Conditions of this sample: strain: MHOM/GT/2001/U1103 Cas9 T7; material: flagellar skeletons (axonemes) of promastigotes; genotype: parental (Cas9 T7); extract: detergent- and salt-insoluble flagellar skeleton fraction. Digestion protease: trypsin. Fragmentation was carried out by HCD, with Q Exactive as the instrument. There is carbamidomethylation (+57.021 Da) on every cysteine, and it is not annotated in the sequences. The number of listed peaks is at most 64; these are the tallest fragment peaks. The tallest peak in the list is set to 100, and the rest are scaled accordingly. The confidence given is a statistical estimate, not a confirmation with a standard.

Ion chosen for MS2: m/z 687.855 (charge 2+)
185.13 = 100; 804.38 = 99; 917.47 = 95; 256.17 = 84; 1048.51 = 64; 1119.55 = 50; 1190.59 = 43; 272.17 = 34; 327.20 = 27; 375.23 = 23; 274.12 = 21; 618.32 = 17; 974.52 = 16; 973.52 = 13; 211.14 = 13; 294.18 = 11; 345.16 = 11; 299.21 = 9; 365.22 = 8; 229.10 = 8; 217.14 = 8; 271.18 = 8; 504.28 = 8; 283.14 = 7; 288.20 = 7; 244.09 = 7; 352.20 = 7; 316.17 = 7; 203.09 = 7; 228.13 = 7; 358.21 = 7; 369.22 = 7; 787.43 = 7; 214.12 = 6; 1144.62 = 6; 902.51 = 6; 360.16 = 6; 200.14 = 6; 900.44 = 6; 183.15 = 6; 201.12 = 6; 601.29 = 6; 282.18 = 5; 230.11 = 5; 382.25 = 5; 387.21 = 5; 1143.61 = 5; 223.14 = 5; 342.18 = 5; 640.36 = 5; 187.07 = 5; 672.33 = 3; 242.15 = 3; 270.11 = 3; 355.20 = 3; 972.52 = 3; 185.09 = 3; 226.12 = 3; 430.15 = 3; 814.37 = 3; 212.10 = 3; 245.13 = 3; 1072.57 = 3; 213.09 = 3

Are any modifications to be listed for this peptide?
No reportable modification.

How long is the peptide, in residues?
A total of 13 residues.

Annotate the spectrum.
185.13 b2
187.07 int(DA)
201.12 int(SL)
203.09 int(AM)
244.09 int(NE)
256.17 b3
271.18 y2-NH3
274.12 int(AAM)
288.20 y2
299.21 a4
316.17 int(AML)
327.20 b4
358.21 y3-NH3
360.16 int(MLD)
375.23 y3
387.21 int(LAAM)
504.28 y4
601.29 y5-NH3
618.32 y5
672.33 y6-NH3
804.38 y7
900.44 y8-NH3
917.47 y8
1048.51 y9
1119.55 y10
1190.59 y11

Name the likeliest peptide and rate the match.
1. ALAAMLDANESLR - 99%

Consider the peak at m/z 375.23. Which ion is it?
m/z 375.23 is assigned as y3, that is, the last 3 residues (SLR), charge 1+.

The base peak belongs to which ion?
For m/z 185.13, the assignment is b2: the first 2 residues (AL), charge 1+.

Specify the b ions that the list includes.
b2, b3 and b4.